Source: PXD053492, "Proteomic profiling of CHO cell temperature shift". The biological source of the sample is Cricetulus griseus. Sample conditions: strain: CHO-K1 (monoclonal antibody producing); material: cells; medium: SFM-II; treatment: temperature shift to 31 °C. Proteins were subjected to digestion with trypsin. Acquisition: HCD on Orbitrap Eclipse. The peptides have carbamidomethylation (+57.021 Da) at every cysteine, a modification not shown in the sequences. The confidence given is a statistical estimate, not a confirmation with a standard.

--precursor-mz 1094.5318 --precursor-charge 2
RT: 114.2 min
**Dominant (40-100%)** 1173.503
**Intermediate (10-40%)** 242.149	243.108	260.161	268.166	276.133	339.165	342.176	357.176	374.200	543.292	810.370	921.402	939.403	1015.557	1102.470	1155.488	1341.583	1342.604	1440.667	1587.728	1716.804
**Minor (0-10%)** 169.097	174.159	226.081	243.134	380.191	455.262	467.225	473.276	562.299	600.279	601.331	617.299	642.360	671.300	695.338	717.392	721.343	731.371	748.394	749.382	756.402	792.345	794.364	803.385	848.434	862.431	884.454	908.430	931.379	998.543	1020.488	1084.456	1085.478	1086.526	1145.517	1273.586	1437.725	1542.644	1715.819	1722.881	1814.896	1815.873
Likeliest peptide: ELHSIDDEYAPAVFQVNQL 99%
Modified residues: none | Molecular formula: C98H146N24O33 | Protein: Glycosylated lysosomal membrane protein (Glmp, G3HG87) | Location: 250-268 | Organism: Cricetulus griseus | Measured neutral mass: 2187.049 Da | Termini: one end was not made by the enzyme | Order not fixed by the main ion series: E1-L2, I5-D6, P11-A12, Q18-L19
Explained peaks:
  169.097 AP internal
  242.149 y(2)-H2O
  243.108 NQ internal
  243.134 b(2)
  260.161 y(2)
  268.166 PAV internal
  276.133 FQ internal
  342.176 QVN internal
  357.176 y(3)-NH3
  374.200 y(3)
  380.191 b(3)
  455.262 y(4)-H2O
  467.225 b(4)
  473.276 y(4)
  543.292 PAVFQ internal
  562.299 b(5)-H2O
  601.331 y(5)
  642.360 PAVFQV internal
  671.300 b(12)++
  695.338 b(6)
  731.371 y(6)-NH3
  748.394 y(6)
  792.345 b(7)-H2O
  794.364 b(14)++
  810.370 b(7)
  921.402 b(8)-H2O
  939.403 b(8)
  998.543 y(9)-NH3
  1015.557 y(9)
  1020.488 b(18)-NH3++
  1084.456 b(9)-H2O
  1102.470 b(9)
  1145.517 a(10)
  1155.488 b(10)-H2O
  1173.503 b(10)
  1341.583 b(12)
  1440.667 b(13)
  1587.728 b(14)
  1715.819 b(15)